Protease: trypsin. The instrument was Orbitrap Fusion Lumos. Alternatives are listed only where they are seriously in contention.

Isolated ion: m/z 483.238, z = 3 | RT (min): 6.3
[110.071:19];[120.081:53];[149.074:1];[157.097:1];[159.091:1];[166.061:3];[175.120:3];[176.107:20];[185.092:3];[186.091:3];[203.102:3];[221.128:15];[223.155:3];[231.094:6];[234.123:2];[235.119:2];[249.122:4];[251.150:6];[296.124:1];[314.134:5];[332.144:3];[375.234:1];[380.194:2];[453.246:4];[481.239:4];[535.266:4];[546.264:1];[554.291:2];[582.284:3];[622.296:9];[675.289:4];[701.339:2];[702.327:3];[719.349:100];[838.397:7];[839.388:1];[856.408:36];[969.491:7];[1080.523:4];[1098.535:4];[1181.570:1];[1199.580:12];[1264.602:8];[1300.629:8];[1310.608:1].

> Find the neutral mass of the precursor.
1446.692 Da [(m/z − 1.00728) × 3].

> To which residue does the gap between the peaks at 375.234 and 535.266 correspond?
That is a gap of 160.032, so it matches cysteine (C) with carbamidomethylation (residue mass 160.031).

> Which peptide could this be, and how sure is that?
FTTEIHPSC[+57.0215]VTR - very high

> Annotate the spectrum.
719.349: y6, 120.081: imm(F), 856.408: y7, 110.071: imm(H), 221.128: a2, 1199.580: y10, 622.296: y5, 1300.629: y11, 969.491: y8, 838.397: y7-H2O, 251.150: IH internal, 314.134: TTE-H2O internal, 535.266: y4, 481.239: TEIH internal, 249.122: b2, 1098.535: y9, 1080.523: y9-H2O, 203.102: TT internal, 185.092: PS internal, 175.120: y1, 332.144: TTE internal, 702.327: y6-NH3, 223.155: IH-CO internal, 380.194: EIH internal, 235.119: HP internal, 701.339: y6-H2O, 839.388: y7-NH3, 375.234: y3, 1181.570: y10-H2O, 157.097: PS-CO internal

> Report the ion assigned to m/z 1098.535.
m/z 1098.535 represents y9, namely the last 9 residues (EIHPSCVTR), charge 1+.

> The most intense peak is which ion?
m/z 719.349 is labelled y6, which refers to the last 6 residues (PSCVTR), charge 1+.

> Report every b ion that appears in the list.
b2.

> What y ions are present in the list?
y1, y3, y4, y5, y6, y7, y8, y9, y10 and y11.